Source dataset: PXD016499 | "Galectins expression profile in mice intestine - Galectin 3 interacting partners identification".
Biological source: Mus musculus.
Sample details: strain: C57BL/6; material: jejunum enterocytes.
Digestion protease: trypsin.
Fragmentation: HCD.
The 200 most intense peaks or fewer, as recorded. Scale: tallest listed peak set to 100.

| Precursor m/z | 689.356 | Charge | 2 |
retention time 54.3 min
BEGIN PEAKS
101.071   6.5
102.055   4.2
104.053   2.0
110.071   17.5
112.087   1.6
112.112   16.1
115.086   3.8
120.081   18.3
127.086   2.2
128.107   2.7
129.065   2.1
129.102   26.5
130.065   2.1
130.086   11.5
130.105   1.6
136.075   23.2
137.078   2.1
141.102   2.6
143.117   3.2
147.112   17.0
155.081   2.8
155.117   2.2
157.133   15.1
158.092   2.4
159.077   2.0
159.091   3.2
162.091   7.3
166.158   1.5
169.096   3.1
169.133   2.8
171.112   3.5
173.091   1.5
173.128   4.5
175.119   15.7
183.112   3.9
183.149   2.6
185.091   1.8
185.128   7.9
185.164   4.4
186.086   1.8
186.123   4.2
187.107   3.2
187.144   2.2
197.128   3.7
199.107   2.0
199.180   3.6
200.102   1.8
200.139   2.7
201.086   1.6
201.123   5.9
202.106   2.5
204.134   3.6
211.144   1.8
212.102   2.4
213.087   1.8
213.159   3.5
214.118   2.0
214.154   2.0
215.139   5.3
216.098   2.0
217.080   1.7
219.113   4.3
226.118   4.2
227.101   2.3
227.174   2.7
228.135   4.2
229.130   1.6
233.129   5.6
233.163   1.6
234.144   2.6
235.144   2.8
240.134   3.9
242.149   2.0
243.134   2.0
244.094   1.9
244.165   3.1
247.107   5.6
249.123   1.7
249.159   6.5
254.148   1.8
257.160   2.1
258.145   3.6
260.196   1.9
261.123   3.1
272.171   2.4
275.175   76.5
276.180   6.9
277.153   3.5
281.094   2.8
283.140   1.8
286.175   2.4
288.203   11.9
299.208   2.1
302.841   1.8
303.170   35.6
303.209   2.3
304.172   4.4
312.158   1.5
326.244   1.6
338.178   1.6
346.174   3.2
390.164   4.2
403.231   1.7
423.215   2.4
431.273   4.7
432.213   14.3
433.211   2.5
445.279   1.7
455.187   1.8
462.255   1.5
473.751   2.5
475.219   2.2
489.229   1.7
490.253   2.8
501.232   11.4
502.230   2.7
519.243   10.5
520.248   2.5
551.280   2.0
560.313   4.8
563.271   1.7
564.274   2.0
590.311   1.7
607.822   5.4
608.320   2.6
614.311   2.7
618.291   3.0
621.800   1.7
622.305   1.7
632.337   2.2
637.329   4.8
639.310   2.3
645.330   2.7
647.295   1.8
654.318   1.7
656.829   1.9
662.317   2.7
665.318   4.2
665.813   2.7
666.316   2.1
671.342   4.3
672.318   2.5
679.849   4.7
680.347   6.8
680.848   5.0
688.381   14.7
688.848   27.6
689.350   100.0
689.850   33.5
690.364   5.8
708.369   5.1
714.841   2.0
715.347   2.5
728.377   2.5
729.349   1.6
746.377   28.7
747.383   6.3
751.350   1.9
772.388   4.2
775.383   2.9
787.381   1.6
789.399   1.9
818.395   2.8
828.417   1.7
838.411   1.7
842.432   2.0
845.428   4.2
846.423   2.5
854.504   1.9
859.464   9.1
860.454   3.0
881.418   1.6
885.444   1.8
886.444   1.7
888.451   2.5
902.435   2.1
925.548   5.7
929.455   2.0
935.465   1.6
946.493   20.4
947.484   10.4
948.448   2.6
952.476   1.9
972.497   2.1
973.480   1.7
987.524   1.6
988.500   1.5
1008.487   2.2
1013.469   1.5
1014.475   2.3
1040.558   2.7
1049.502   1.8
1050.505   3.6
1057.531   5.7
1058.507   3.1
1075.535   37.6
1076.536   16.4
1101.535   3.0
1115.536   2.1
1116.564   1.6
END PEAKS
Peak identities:
147.112,y1
431.273,y3
560.313,y4
746.377,y6
859.464,y7
946.493,y8
473.751,y8(2+)
1075.535,y9
303.170,b2
432.213,b3
519.243,b4
818.395,b7
129.102,y1-H2O
130.086,y1-NH3
729.349,y6-NH3
842.432,y7-NH3
1057.531,y9-H2O
1058.507,y9-NH3
501.232,b4-H2O
614.311,b5-H2O
671.342,b6-H2O
162.091,a1
275.175,a2
680.347,p-H2O(2+)
689.350,p(2+)
143.117,internal-LG-CO
171.112,internal-LG
173.128,internal-SL-CO
183.112,internal-SL-H2O
201.123,internal-SL
215.139,internal-LE-CO
217.080,internal-ES
240.134,internal-SLG-H2O
243.134,internal-LE
258.145,internal-SLG
101.071,immonium Q
102.055,immonium E
112.087,immonium R-NH3
136.075,immonium Y
130.105,y1-H2O iso1
137.078,immonium Y iso1
276.180,a2 iso1
304.172,b2 iso1
520.248,b4 iso1
680.848,p-H2O(2+) iso1
689.850,p(2+) iso1
747.383,y6 iso1
1076.536,y9 iso1
Sequence: [+26.0157]-YLESLGEEQRK (confidence 55%)